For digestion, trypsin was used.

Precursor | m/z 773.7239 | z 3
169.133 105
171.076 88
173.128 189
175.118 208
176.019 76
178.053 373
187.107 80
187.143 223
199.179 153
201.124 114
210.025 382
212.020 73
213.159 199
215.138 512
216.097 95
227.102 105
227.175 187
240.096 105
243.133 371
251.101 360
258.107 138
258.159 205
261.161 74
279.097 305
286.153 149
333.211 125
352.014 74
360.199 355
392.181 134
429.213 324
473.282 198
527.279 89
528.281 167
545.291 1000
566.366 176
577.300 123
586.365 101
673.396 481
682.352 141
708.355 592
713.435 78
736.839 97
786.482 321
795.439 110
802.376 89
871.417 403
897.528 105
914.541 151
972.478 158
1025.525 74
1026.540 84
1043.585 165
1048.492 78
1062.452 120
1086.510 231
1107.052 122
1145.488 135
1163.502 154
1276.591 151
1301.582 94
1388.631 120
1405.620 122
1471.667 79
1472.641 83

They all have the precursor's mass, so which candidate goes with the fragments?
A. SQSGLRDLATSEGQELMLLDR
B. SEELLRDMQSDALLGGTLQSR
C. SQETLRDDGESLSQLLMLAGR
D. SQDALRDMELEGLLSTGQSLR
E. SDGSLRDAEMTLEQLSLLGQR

Option: E; peptide: SDGSLRDAEMTLEQLSLLGQR. The counts of b and y ions that match are 2 for A, 1 for B, 2 for C, 2 for D and 13 for E.

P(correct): 0.99
Peak identities:
y1 175.118
y2-NH3 286.153
y3 360.199
y4 473.282
y5 586.365
y6 673.396
y7 786.482
b8 802.376
y8-NH3 897.528
y8 914.541
y9-NH3 1026.540
y9 1043.585
b10 1062.452
b11-H2O 1145.488
b11 1163.502
b12 1276.591
b13 1405.620